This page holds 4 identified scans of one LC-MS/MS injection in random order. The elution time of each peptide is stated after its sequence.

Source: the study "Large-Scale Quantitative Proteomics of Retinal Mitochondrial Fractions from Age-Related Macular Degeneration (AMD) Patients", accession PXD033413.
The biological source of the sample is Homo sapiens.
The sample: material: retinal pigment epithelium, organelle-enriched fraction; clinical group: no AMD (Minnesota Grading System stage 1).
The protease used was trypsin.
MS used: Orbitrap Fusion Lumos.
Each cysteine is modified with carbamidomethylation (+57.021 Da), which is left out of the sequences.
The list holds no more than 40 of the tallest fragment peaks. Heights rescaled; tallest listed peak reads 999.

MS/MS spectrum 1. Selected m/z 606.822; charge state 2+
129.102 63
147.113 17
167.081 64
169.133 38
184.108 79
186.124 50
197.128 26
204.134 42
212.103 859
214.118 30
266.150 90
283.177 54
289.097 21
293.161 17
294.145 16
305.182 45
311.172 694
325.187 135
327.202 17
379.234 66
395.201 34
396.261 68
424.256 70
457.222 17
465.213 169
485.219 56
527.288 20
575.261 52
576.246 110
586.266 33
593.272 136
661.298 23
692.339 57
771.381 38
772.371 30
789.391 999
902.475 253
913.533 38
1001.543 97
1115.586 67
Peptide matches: {"PNVLPVQCTGK": "near certain, 99%"}
Peak assignments: y1 147.113; y2 204.134; y3 305.182; y4 465.213; y5 593.272; y6 692.339; y7 789.391; y7 2+ 395.201; y8 902.475; y9 1001.543; y10 1115.586; b2 212.103; b3 311.172; b4 424.256; y1-H2O 129.102; y2-H2O 186.124; y5-H2O 575.261; y5-NH3 576.246; y7-H2O 771.381; y7-NH3 772.371; b3-H2O 293.161; b3-NH3 294.145; a2 184.108; a3 283.177; a4 396.261; int(PV-CO) 169.133; int(PV) 197.128; int(NV) 214.118; int(QC) 289.097; int(PVQ) 325.187; int(NVL) 327.202; int(PVQC) 485.219; int(PVQCT) 586.266
RT: 52.0 min

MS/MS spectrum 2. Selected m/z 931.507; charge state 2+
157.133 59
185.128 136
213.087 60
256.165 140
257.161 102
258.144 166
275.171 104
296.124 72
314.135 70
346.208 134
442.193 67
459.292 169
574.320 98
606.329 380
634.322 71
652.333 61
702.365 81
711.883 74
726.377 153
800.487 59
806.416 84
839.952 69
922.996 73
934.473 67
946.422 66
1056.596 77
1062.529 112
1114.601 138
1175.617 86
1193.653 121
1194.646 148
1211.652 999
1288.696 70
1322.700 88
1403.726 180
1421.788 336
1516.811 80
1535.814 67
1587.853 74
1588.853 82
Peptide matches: {"LAAAGGVEHQQLLDLAQK": "near certain, 99%"}
Peak assignments: y2 275.171; y3 346.208; y4 459.292; y5 574.320; y7 800.487; y9 1056.596; y10 1193.653; y11 1322.700; y12 1421.788; y14 1535.814; b2 185.128; b3 256.165; b9 806.416; b10 934.473; b11 1062.529; b12 1175.617; b13 1288.696; b14 1403.726; b14 2+ 702.365; b15 1516.811; b16 1587.853; y2-H2O 257.161; y2-NH3 258.144; y15-H2O 1588.853; a2 157.133; p-NH3 2+ 922.996; y10 M+1 1194.646
RT: 86.6 min

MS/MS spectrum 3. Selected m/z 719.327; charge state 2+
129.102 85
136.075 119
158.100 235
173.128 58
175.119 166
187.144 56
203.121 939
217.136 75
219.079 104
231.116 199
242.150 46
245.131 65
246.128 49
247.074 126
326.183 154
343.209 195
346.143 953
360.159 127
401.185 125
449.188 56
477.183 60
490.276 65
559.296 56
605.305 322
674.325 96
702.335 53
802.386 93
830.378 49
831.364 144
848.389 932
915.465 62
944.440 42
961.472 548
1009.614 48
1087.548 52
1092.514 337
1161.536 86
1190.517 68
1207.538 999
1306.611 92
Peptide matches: {"MVDMLQDS[Formyl]FPAR": "very likely, 90%"}
Peak assignments: y1 175.119; y3 343.209; y4 490.276; y5 605.305; y7 848.389; y8 961.472; y9 1092.514; y10 1207.538; y11 1306.611; b2 231.116; b3 346.143; b4 477.183; y3-NH3 326.183; y7-H2O 830.378; y7-NH3 831.364; y8-NH3 944.440; y10-NH3 1190.517; a2 203.121; a4 449.188; int(ML-CO) 217.136; int(DM-CO) 219.079; int(LQ) 242.150; int(ML) 245.131; int(DM) 247.074; int(DML) 360.159
RT: 95.6 min

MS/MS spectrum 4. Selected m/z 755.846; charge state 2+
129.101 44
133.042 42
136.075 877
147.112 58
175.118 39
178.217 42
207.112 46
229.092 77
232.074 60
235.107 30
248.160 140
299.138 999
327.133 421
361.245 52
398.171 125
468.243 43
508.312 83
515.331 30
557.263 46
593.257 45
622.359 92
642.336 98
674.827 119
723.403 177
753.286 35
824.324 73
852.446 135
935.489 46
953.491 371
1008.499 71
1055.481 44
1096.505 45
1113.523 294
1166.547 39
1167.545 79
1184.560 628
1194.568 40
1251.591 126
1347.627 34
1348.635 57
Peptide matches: {"YYACTETNFITK": "near certain, 99%"}
Peak assignments: y1 147.112; y2 248.160; y3 361.245; y4 508.312; y5 622.359; y6 723.403; y7 852.446; y8 953.491; y9 1113.523; y9 2+ 557.263; y10 1184.560; y11 1347.627; b2 327.133; b3 398.171; y1-H2O 129.101; y8-H2O 935.489; y8-H2O 2+ 468.243; y9-NH3 1096.505; y10-H2O 1166.547; a2 299.138; int(YA-CO) 207.112; int(AC) 232.074; int(YA) 235.107; immonium C(cam) 133.042; immonium Y 136.075
RT: 55.5 min